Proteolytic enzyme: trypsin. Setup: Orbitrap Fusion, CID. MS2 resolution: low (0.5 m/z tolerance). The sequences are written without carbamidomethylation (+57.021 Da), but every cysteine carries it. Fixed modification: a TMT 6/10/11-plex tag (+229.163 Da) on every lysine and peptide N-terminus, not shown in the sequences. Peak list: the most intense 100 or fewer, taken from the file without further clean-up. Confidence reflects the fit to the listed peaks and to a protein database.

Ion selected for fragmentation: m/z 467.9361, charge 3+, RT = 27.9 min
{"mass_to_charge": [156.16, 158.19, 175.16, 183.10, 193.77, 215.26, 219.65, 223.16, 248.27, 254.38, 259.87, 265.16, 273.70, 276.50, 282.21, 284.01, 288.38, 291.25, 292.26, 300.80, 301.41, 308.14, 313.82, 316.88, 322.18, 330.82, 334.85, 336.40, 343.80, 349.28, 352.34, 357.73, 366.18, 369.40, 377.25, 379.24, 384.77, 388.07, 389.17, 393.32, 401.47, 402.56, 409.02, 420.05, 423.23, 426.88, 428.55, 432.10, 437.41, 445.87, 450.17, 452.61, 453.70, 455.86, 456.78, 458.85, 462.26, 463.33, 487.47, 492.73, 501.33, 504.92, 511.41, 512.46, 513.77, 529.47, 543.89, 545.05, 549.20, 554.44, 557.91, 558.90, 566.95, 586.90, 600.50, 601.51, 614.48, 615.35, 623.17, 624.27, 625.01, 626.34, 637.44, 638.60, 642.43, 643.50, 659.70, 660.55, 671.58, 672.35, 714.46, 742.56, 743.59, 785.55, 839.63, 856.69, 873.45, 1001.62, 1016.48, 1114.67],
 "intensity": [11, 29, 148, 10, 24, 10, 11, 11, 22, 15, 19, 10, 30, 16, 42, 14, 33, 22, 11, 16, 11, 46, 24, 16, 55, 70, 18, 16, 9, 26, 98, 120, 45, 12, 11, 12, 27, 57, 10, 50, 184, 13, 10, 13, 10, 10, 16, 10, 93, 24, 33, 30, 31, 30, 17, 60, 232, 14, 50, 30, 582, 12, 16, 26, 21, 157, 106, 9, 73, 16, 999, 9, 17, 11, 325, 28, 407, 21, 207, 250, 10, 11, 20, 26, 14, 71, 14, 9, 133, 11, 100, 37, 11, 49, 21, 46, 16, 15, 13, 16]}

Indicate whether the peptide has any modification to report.
None to report.

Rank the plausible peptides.
#1 RCNAAAQLIR	confident

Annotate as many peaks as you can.
175.16 = y1, 288.38 = y2, 401.47 = y3, 529.47 = y4, 600.50 = y5, 671.58 = y6, 742.56 = y7, 856.69 = y8, 193.77 = b1^2, 330.82 = b3^2, 437.41 = b6^2, 501.33 = b7^2, 557.91 = b8^2, 614.48 = b9^2, 158.19 = y1-NH3, 512.46 = y4-NH3, 839.63 = y8-NH3, 643.50 = b3-NH3, 714.46 = b4-NH3, 462.26 = prec-H2O^3, 402.56 = y3 iso1, 601.51 = y5 iso1, 743.59 = y7 iso1

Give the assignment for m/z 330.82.
The ion observed at m/z 330.82 is b3^2. It represents the first 3 residues (RCN), charge 2+.

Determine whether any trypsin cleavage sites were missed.
Yes: after R1 (1 in all).